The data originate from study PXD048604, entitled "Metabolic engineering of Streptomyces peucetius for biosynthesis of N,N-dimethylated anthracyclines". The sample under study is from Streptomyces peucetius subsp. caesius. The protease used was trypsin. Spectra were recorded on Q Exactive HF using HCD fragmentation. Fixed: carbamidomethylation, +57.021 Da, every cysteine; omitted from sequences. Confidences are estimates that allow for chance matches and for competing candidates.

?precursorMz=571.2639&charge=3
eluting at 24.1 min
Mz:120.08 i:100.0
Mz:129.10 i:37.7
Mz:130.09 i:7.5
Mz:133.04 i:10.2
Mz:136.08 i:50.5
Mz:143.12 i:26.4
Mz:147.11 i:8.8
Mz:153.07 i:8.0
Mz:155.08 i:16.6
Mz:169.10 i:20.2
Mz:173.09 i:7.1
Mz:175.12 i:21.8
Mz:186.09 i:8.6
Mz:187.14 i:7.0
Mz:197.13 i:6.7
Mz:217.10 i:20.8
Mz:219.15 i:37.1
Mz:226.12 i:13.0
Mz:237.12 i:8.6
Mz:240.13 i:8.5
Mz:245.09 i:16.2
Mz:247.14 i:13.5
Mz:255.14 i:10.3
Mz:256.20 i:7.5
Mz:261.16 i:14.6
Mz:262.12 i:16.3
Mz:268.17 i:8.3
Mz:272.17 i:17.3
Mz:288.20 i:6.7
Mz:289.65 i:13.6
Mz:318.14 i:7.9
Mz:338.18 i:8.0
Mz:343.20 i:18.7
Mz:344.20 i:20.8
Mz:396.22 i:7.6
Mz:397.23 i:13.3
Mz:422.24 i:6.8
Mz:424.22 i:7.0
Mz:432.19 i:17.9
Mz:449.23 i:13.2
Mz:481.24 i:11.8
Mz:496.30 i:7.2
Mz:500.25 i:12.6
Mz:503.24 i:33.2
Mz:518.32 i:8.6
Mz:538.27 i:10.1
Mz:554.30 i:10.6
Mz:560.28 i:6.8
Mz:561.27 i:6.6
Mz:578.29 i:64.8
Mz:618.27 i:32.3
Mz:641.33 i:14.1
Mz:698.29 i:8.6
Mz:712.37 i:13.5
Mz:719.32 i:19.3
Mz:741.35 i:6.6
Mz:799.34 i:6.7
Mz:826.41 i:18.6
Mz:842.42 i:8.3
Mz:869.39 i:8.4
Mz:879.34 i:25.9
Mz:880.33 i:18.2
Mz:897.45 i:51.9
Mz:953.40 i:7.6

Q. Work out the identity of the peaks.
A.
* 147.11 = y1 +K
* 261.16 = y2 +N
* 424.22 = y3 +Y
* 481.24 = y4 +G
* 578.29 = y5 +P
* 289.65 = y5++
* 741.35 = y6 +Y
* 338.18 = b3 +LSH
* 538.27 = b5 +AE
* 698.29 = b6 +C
* 799.34 = b7 +T
* 129.10 = y1-H2O
* 130.09 = y1-NH3
* 561.27 = y5-NH3
* 318.14 = internal-YPG
* 133.04 = imm C(cam)
* 136.08 = imm Y

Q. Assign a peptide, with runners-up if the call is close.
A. LSHAECTATYPGYNK
Match confidence: 0.99
Other possibilities: none found

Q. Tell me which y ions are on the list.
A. y1, y2, y3, y4, y5 and y6.

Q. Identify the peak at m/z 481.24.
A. The ion y4 accounts for m/z 481.24: the last 4 residues (GYNK), charge 1+.